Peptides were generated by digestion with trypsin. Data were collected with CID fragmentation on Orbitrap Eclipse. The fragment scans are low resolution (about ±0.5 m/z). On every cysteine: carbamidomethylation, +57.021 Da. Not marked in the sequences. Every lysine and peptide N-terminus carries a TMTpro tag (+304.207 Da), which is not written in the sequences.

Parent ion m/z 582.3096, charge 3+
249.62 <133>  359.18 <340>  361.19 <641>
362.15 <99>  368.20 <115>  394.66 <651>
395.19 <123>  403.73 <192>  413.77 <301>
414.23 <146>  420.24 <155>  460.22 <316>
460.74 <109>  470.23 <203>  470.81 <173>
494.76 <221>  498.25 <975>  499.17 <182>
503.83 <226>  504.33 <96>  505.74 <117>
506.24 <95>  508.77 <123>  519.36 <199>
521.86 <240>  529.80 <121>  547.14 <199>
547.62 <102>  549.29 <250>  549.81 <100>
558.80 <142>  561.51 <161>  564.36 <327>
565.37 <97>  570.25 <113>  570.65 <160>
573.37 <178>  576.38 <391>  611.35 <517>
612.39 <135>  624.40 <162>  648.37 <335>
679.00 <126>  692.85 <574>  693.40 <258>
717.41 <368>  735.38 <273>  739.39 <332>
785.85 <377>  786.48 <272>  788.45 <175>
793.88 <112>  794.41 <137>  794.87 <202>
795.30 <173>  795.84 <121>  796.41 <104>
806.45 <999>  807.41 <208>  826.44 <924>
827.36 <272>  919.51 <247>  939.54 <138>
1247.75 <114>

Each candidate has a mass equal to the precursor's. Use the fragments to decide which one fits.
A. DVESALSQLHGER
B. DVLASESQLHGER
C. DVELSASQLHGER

Choose A, DVESALSQLHGER.

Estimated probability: 99%
Marked peaks: 806.45 = b5, 498.25 = y4, 826.44 = y7, 361.19 = y3, 692.85 = b10^2, 611.35 = y5, 576.38 = p-H2O^3, 785.85 = b12^2, 717.41 = b4-H2O, 648.37 = b3, 739.39 = y6, 460.22 = b6^2, 413.77 = y7^2, 735.38 = b4, 827.36 = y7+i, 549.29 = y10^2, 919.51 = b6, 503.83 = b7^2, 494.76 = b7-H2O^2, 807.41 = b5+i, 470.23 = y8^2, 519.36 = b2, 499.17 = y4+i, 788.45 = b5-H2O, 624.40 = b9^2, 420.24 = b1, 558.80 = b8-H2O^2, 939.54 = y8, 612.39 = y5+i, 249.62 = y4^2, 505.74 = y9^2, 1247.75 = b9, 362.15 = y3+i